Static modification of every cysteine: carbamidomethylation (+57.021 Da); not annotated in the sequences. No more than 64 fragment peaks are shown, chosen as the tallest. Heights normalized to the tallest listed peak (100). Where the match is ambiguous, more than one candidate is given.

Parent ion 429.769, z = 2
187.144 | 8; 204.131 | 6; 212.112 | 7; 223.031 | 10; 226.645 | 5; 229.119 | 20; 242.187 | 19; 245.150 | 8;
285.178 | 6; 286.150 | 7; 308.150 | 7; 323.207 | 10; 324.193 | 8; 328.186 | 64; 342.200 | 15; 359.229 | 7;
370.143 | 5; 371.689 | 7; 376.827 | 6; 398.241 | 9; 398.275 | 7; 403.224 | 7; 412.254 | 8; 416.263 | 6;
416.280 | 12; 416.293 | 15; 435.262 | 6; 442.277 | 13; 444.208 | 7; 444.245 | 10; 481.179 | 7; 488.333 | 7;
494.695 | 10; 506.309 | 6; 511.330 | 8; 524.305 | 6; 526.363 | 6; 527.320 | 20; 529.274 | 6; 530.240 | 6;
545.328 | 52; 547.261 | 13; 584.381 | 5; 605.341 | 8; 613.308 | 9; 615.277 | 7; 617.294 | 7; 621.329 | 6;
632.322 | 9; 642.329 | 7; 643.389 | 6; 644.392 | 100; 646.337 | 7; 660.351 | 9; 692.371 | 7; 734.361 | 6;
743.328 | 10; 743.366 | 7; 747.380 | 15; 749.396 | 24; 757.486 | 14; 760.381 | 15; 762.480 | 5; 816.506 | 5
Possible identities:
1) TLVEVLKG (confidence 0.99)
Chemical formula: C39H71N9O12
Theoretical neutral mass: 857.5222 Da
Explained intensity: 40%
Bond coverage: 5 of 7
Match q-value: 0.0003
Protein's organism: Brucella abortus
Precursor neutral mass: 857.523 Da
Order not shown by the fragments: V5-L6, K7-G8
Assigned peaks: {"y2": 204.13, "y4": 416.28, "y5": 545.33, "y6": 644.39, "y7": 757.49, "y4-H2O": 398.28, "y5-H2O": 527.32, "b5-H2O": 524.31, "a2": 187.14, "internal VEV": 328.19, "internal LVE": 342.20}

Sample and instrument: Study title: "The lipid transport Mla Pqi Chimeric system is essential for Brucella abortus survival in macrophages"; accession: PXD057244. The sample was obtained from Brucella abortus. Recorded for this sample: material: cell lysate; extract: Strep-tag affinity pull-down of MpcA (MagStrep XT beads). Protease used: trypsin. Note that the instrument was timsTOF Pro.